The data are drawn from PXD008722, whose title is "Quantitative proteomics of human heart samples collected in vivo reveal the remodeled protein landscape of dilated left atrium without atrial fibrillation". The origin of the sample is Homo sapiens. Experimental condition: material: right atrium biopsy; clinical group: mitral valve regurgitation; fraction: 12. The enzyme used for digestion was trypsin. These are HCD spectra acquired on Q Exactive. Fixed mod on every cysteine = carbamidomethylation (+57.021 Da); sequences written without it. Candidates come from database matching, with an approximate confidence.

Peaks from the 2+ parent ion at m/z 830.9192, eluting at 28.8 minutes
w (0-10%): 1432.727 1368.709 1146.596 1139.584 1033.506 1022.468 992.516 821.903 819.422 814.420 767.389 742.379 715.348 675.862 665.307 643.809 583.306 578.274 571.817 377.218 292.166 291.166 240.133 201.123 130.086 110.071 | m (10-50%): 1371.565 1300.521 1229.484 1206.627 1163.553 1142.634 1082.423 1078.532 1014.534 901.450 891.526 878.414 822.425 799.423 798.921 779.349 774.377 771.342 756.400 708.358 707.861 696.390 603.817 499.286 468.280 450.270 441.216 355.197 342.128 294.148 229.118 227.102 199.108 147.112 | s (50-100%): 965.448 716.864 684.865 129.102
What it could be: {"IDPEKLSVNSHFM[Oxidation]K": "confident, 99%"}
PTMs: oxidation on M13
Molecular formula: C73H117N19O23S
Mass error: -3.1 ppm
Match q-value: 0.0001
Protein match: Acyl carrier protein, mitochondrial (NDUFAB1, O14561)
Stretches of unproven order: P3-E4
Fragment matches: y1 147.112, y2 294.148, y3 441.216, y4 578.274, y5 665.307, y6 779.349, y7 878.414, y8 965.448, y9 1078.532, y10 1206.627, y10(2+) 603.817, y12 1432.727, y12(2+) 716.864, y13(2+) 774.377, b2 229.118, b5 583.306, b6 696.390, y1-H2O 129.102, y1-NH3 130.086, y3-CH4SO 377.218, y6-CH4SO 715.348, y7-CH4SO 814.420, y8-CH4SO 901.450, y9-CH4SO 1014.534, y10-CH4SO 1142.634, y10-CH4SO(2+) 571.817, y12-CH4SO(2+) 684.865, y12-H2O(2+) 707.861, y12-NH3(2+) 708.358, y13-CH4SO(2+) 742.379, a2 201.123, p-CH4SO(2+) 798.921, internal DPE 342.128, internal PEK 355.197, internal PEKL 468.280, H immonium 110.071, p-CH4SO(2+)+i 799.423